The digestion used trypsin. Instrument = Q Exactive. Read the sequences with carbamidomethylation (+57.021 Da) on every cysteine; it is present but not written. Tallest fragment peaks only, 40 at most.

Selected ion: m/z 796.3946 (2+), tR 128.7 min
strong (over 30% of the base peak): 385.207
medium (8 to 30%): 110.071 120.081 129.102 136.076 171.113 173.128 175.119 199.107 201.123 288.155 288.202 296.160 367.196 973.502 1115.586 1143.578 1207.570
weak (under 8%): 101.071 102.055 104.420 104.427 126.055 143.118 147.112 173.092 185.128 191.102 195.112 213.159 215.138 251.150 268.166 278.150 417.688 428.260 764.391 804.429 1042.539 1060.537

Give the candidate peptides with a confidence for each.
LSARPSFVDSM[Oxidation]PPTA [near certain, 99%]

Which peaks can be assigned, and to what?
- 191.10: y2+
- 288.16: y3+
- 385.21: y4+
- 201.12: b2+
- 428.26: b4+
- 973.50: b9+
- 1060.54: b10+
- 1207.57: b11+
- 173.09: y2-H2O+
- 367.20: y4-H2O+
- 1042.54: b10-H2O+
- 1143.58: b11-CH4SO+
- 173.13: a2+
- 764.39: precursor-CH4SO++
- 171.11: internal PT-CO
- 195.11: internal PP
- 199.11: internal PT
- 278.15: internal PPT-H2O
- 296.16: internal PPT
- 120.08: F immonium

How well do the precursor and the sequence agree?
The error is +2.2 ppm relative to the theoretical m/z of 796.3929.